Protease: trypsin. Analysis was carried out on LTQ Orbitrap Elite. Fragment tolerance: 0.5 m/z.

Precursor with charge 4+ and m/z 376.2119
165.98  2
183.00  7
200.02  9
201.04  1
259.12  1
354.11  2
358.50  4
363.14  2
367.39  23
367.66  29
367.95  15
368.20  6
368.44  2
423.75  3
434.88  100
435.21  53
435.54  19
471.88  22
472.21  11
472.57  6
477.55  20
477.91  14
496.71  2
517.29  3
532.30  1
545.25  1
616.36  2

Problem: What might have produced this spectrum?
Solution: AQGRNEVMVTLRK
Estimated probability: 99%

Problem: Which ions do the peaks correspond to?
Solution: 517.29 y4, 423.75 y7++ +VMV, 477.55 y12+++, 200.02 b2 +AQ, 183.00 b2-NH3, 434.88 y11+++ or b8-H2O++, 471.88 y12-H2O+++ or y12-NH3+++

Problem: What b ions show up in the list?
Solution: b2.

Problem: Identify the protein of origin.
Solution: DNA-directed RNA polymerase subunit alpha (rpoA, A0A1E7YTV7), residues 91 to 103.

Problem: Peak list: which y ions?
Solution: y4, y7 and y12.

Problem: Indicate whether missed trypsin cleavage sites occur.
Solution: 2 missed, following R4 and R12.